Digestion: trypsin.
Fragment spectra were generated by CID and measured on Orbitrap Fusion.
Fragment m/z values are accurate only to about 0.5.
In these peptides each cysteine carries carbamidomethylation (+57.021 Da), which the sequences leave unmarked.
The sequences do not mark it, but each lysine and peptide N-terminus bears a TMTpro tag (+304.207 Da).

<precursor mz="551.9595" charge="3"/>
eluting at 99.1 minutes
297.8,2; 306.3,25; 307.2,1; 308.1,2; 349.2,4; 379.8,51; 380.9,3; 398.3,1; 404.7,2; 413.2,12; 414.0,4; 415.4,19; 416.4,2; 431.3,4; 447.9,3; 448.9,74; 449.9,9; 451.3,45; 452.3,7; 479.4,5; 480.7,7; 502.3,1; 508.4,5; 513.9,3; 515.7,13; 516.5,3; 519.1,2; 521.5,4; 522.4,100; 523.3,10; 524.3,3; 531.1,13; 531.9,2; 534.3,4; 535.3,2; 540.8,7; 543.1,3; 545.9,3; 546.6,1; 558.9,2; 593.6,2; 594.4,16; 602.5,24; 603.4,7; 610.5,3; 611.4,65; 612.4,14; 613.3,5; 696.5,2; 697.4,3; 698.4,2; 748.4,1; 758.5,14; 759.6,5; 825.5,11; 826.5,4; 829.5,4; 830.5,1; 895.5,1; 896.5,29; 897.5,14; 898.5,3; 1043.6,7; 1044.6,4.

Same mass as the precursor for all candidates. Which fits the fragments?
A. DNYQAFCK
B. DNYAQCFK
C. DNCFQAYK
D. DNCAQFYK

Candidate A, DNYQAFCK. Match counts for b and y ions: 13 for A, 7 for B, 4 for C and 5 for D.

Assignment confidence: almost certain
Labelled peaks: y2++ = 306.3 | y3++ = 379.8 | b4++ = 413.2 | y4++ = 415.4 | b5++ = 448.9 | y1 = 451.3 | y1 M+1 = 452.3 | y5++ = 479.4 | b6++ = 522.4 | b2 = 534.3 | b2 M+1 = 535.3 | y2-NH3 = 594.4 | b7++ = 602.5 | y2 = 611.4 | y2 M+1 = 612.4 | b3 = 697.4 | b3 M+1 = 698.4 | y3 = 758.5 | y3 M+1 = 759.6 | b4 = 825.5 | b4 M+1 = 826.5 | y4 = 829.5 | y4 M+1 = 830.5 | b5 = 896.5 | b5 M+1 = 897.5 | b6 = 1043.6 | b6 M+1 = 1044.6